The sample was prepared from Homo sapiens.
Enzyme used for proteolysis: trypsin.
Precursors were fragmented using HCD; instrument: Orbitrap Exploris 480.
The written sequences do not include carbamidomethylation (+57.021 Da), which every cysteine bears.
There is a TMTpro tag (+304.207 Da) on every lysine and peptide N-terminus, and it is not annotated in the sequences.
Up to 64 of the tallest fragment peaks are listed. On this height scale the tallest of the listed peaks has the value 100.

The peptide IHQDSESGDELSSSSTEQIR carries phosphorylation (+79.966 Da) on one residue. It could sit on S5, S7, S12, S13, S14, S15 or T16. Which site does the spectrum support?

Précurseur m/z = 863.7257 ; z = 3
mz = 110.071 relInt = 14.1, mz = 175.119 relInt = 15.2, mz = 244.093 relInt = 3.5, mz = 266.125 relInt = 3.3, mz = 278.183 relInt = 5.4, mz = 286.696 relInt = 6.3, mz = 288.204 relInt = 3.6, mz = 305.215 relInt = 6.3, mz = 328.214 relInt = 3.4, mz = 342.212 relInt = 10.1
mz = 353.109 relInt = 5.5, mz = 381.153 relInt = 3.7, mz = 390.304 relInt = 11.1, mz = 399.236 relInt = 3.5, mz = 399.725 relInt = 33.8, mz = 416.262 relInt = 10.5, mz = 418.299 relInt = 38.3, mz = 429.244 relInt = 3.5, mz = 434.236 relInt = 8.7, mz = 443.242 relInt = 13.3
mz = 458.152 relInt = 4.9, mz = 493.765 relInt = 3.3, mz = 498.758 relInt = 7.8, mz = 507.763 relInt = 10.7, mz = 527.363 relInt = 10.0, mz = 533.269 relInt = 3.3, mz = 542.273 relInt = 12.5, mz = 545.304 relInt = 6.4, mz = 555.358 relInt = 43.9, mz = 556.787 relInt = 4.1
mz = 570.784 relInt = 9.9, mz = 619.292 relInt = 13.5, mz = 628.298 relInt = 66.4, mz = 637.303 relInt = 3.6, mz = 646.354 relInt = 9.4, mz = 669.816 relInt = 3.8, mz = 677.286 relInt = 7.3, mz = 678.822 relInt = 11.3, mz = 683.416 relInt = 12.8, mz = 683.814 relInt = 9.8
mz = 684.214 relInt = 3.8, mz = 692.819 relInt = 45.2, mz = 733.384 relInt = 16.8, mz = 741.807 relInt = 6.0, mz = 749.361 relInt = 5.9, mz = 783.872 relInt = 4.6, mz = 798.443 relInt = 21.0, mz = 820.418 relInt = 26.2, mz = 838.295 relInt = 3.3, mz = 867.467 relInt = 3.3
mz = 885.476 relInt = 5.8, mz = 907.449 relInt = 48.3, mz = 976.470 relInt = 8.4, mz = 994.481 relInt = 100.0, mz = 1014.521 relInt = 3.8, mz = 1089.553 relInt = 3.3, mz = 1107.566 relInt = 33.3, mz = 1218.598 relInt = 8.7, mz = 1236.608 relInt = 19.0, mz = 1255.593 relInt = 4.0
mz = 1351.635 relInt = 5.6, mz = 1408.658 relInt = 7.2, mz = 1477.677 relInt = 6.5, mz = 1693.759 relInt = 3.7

Placement on S7 fits b5²⁺ at 443.242, b6²⁺ at 507.763 and b5 at 885.476; placement on S5 does not. y9 at 994.481, y10 at 1107.566 and y11 at 1236.608 can be explained by S7 but not by S12. The site that agrees with y8 at 907.449, y9 at 994.481 and y10 at 1107.566 is S7 and not S13. The modification is assigned to S7: IHQDSES[Phospho]GDELSSSSTEQIR.

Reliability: 0.99
Peaks accounted for:
- y9, 994.481
- b9-H3PO4²⁺, 628.298
- y8, 907.449
- b10-H3PO4²⁺, 692.819
- b2, 555.358
- b1, 418.299
- b4²⁺, 399.725
- y10, 1107.566
- y7, 820.418
- b4, 798.443
- y11, 1236.608
- y6, 733.384
- y1, 175.119
- immonium H, 110.071
- b5²⁺, 443.242
- b3, 683.416
- b7-H3PO4²⁺, 542.273
- a1, 390.304
- b6²⁺, 507.763
- y3, 416.262
- b3²⁺, 342.212
- a2, 527.363
- b8-H3PO4²⁺, 570.784
- y5, 646.354
- y11-H2O, 1218.598
- b5-H2O²⁺, 434.236
- y9-H2O, 976.470
- b6-H2O²⁺, 498.758
- b9²⁺, 677.286
- y13, 1408.658
- y14-H3PO4, 1477.677
- y4, 545.304
- whole tag, 305.215
- b10²⁺, 741.807
- b11-H3PO4²⁺, 749.361
- b5, 885.476
- y12, 1351.635
- b2²⁺, 278.183
- b9-H3PO4, 1255.593
- b6, 1014.521
- y16-H3PO4, 1693.759
- internal-HQD, 381.153
- y2, 288.204
- internal-QD, 244.093
- y3-NH3, 399.236
- b5-H2O, 867.467
- internal-HQ, 266.125
- y10-H2O, 1089.553